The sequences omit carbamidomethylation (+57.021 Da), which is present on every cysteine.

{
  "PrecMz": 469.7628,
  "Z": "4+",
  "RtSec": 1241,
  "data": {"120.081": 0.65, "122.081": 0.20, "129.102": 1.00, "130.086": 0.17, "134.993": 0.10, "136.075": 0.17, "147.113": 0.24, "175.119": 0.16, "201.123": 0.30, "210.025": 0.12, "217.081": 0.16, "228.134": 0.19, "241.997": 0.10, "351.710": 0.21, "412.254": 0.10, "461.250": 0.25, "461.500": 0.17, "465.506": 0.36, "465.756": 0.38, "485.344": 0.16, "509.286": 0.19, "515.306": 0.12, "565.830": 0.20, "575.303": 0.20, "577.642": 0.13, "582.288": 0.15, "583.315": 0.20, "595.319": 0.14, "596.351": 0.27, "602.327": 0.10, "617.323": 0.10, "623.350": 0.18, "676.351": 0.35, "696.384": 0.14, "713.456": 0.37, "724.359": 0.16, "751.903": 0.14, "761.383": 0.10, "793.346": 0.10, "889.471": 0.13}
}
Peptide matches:
- KDLQNFLKKENKNEK | 99%
Monoisotopic mass: 1875.0214 Da
Mass error: +0.4 ppm
Share of listed intensity explained: 47%
Backbone bonds with an ion: 7 of 14
Protein match: Protein S100-A9 (S100A9, P06702)
Protein positions: 43-57
Organism: Homo sapiens
Precursor neutral mass: 1875.022 Da
Residues the ladder does not order: D2-Q4, N5-F6, E10-E14
Fragment assignments:
147.113	y1
761.383	y6
889.471	y7
509.286	y8^2
565.830	y9^2
696.384	y11^2
583.315	y14^3
129.102	y1-18
130.086	y1-17
751.903	y12-17^2
582.288	b5-17
465.506	parent-17^4
120.081	imm(F)
465.756	parent-17^4+i

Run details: The analysed material came from Homo sapiens. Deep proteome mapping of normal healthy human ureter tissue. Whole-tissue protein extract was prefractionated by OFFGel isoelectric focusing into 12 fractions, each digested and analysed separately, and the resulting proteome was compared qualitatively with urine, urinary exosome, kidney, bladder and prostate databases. Experimental condition: run type: fraction series; material: ureter tissue; clinical group: healthy; extract: whole tissue protein extract, OFFGel isoelectric focusing prefractionation, tryptic digest; method: Q Exactive, 120 min reversed-phase gradient, DDA; fraction: OFFGel fraction 5. The digest was prepared with trypsin. Ions fragmented via HCD.